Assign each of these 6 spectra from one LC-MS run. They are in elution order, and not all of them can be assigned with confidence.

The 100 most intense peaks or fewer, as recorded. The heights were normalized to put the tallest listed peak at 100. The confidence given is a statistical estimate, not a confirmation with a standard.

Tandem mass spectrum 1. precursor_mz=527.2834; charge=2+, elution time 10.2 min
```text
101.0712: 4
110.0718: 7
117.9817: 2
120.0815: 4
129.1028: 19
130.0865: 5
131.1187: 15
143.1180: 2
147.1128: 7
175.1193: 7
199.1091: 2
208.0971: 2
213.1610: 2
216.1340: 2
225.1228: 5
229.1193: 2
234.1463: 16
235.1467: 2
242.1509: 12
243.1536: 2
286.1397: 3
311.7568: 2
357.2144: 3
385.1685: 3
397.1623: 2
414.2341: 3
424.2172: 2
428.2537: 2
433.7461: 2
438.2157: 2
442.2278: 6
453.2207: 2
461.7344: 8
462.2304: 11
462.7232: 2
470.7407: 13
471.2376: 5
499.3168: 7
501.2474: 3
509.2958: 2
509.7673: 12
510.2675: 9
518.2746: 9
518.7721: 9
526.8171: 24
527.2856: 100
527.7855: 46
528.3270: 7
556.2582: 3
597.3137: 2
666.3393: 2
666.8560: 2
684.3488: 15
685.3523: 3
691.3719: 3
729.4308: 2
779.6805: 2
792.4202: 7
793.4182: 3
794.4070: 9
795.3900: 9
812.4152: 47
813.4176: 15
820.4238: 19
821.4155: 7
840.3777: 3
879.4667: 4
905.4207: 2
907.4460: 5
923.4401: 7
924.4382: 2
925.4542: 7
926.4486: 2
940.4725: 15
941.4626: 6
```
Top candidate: LQQSLVESK with a sodium ion in place of a proton (+21.982 Da); the site is not settled 0.90
Protein match: CobQ/CobB/MinD/ParA nucleotide binding domain protein (DEACI_0223, A0A8S0X144)
Position in protein: 85-93
Neutral mass: 1052.552 Da
Ion assignments:
* 101.07 = immonium Q
* 129.10 = y1-H2O
* 130.09 = y1-NH3
* 147.11 = y1
* 213.16 = internal LV
* 216.13 = y2-H2O
* 225.12 = b2-NH3
* 234.15 = y2
* 242.15 = b2
* 243.15 = b2 isotope
* 385.17 = y3
* 428.25 = internal QSLV
* 461.73 = y8-H2O++
* 462.23 = y8-NH3++
* 470.74 = y8++
* 518.27 = prec-H2O++
* 518.77 = prec-H2O++ isotope
* 527.29 = prec++
* 527.79 = prec++ isotope
* 597.31 = y5
* 666.34 = y6-H2O
* 684.35 = y6
* 685.35 = y6 isotope
* 792.42 = a7
* 793.42 = a7 isotope
* 794.41 = y7-H2O
* 795.39 = y7-NH3
* 812.42 = y7
* 813.42 = y7 isotope
* 820.42 = b7
* 907.45 = b8
* 923.44 = y8-NH3
* 924.44 = y8-NH3 isotope
* 940.47 = y8

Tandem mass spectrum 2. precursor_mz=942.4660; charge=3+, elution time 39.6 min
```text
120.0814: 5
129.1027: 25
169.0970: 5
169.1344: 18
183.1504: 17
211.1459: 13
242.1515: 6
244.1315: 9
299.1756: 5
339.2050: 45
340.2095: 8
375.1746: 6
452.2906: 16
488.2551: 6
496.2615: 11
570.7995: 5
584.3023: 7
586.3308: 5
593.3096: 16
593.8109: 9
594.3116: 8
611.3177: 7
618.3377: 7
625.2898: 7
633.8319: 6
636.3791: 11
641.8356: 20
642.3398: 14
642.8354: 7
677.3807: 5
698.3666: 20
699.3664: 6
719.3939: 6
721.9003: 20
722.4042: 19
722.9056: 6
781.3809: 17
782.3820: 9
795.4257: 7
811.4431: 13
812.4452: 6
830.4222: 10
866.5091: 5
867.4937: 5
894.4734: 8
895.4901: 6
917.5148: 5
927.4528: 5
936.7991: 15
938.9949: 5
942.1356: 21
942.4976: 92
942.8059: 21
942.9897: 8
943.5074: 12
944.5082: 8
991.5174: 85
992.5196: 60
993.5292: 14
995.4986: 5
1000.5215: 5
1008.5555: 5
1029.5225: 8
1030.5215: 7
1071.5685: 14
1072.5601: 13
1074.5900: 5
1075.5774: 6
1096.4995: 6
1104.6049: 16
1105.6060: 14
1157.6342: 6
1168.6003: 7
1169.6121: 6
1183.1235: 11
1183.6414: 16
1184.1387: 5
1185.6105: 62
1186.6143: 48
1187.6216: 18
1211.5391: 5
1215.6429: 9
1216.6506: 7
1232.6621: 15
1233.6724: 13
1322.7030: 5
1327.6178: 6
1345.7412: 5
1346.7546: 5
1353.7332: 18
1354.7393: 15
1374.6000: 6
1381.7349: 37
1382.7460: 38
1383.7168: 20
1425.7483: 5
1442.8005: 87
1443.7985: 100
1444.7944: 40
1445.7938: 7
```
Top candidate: MSLNLRYPVTFKYDDMMTPFQAR as its M+1 isotope 0.80
Neutral mass: 2824.376 Da (M+1 peak)
Ion assignments:
* 120.08 = immonium F
* 488.26 = b8++
* 618.34 = y5
* 698.37 = b6-NH3
* 699.37 = b6-NH3 isotope
* 719.39 = y6
* 942.14 = prec+++
* 1074.59 = b9
* 1096.50 = y9
* 1157.63 = b10-H2O
* 1211.54 = y10
* 1322.70 = b11
* 1374.60 = y11

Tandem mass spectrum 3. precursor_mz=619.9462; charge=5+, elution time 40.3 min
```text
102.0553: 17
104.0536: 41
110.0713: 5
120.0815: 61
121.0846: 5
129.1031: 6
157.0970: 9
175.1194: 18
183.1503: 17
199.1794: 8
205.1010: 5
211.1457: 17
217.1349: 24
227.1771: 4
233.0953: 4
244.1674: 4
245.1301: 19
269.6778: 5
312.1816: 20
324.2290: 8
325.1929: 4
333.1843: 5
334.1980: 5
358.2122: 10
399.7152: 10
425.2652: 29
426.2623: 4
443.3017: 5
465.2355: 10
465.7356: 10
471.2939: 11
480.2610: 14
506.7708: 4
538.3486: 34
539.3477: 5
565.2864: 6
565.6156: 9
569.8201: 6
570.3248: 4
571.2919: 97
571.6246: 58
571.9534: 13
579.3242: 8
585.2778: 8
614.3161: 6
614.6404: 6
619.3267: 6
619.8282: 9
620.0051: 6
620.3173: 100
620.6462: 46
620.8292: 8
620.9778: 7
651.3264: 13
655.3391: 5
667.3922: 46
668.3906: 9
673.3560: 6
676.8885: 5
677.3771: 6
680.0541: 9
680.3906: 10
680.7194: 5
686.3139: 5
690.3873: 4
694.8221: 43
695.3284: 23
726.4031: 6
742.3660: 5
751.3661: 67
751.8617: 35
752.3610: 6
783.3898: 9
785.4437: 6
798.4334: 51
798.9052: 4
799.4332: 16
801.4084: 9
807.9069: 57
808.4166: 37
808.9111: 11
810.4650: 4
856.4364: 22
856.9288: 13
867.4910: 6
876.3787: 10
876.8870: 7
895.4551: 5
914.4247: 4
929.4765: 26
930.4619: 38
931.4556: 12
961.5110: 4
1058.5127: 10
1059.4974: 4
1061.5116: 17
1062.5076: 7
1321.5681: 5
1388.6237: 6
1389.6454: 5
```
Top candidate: TMDAPLLLSDPHALPAVTLSAIHDLQAKR as its M+1 isotope 0.80
Neutral mass: 3094.695 Da (M+1 peak)
Ion assignments:
* 104.05 = immonium M
* 110.07 = immonium H
* 175.12 = y1
* 205.10 = a2
* 233.10 = b2
* 569.82 = y10++
* 570.32 = y10++ isotope
* 676.89 = y12++
* 680.05 = y19+++
* 680.39 = y19+++ isotope
* 680.72 = y19+++ 2nd isotope
* 742.37 = b7
* 810.47 = y15++
* 867.49 = y7

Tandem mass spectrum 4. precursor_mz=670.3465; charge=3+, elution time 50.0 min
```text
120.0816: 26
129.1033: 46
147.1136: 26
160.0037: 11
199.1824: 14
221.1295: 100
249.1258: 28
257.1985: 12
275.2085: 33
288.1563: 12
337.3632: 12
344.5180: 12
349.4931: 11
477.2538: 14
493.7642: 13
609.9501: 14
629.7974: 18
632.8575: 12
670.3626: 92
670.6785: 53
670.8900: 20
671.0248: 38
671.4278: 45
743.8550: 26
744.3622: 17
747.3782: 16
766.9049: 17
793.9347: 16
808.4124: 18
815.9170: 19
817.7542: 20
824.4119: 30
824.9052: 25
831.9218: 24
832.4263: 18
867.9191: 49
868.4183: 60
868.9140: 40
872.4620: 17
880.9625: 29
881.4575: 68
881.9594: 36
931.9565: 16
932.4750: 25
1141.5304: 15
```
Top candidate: TFLDVLAMPYAFIVDKK plus a calcium ion in place of two protons (+37.947 Da), site not determined 0.40
Neutral mass: 2008.018 Da
Ion assignments:
* 120.08 = immonium F
* 129.10 = y1-H2O
* 147.11 = y1
* 221.13 = a2
* 249.13 = b2
* 257.20 = y2-H2O
* 275.21 = y2
* 766.90 = y13++
* 815.92 = y14-NH3++
* 824.41 = y14++
* 880.96 = y15++
* 931.96 = b16++

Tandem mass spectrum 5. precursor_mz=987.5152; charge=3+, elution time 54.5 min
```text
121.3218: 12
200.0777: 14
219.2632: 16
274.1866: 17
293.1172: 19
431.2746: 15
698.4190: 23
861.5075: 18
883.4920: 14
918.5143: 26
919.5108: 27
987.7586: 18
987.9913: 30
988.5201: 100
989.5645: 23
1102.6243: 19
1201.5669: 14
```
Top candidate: EYIPAIGAGIEEAMQN(deam)GILAGYPVLDVR 0.50; alternatively EYIPAIGAGIEEAMQNGILAGYPVLDVR as its M+1 isotope 0.05
The extra dalton could be deamidation or an isotope peak.
Neutral mass: 2959.524 Da
Ion assignments (first sequence):
* 274.19 = y2
* 293.12 = b2
* 698.42 = y6
* 918.51 = y8
* 919.51 = y8 isotope
* 1102.62 = y10

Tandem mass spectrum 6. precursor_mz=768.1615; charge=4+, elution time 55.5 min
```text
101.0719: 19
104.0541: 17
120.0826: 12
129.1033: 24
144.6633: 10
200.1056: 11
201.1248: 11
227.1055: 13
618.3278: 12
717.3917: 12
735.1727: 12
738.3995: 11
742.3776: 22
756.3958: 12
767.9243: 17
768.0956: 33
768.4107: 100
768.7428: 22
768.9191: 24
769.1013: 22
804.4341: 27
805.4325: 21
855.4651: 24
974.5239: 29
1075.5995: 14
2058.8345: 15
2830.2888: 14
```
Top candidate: VTQDVAQIMAQAPELVEGLTGISVGDWLK as its M+1 isotope 0.90
Protein match: Flotillin, C-terminal domain protein (DEACI_0823, A0A8S0WWC2)
Position in protein: 450-478
Neutral mass: 3068.617 Da (M+1 peak)
Residues whose order the peaks leave open: V1-T2, Q3-Q7, M9-L19, G21-I22, G25-K29
Ion assignments:
* 101.07 = immonium Q
* 104.05 = immonium M
* 129.10 = y1-H2O
* 200.11 = internal AQ
* 201.12 = b2
* 227.11 = internal PE
* 618.33 = y5
* 717.39 = y6
* 742.38 = b7
* 804.43 = y7
* 805.43 = y7 isotope
* 855.47 = b8
* 974.52 = y9
* 1075.60 = y10

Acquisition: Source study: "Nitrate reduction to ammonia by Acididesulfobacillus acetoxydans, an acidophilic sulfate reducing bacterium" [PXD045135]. Species: Acididesulfobacillus acetoxydans. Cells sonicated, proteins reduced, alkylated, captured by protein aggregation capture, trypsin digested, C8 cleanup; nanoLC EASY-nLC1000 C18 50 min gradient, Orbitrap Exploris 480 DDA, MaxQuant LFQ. Sample details: strain: DSM 29876; material: cells; medium: anoxic basal medium with glycerol and yeast extract; time: mid-exponential phase; treatment: nitrate as electron acceptor (20 mM nitrate). Cleavage enzyme: trypsin. Measured on Orbitrap Exploris 480 (HCD).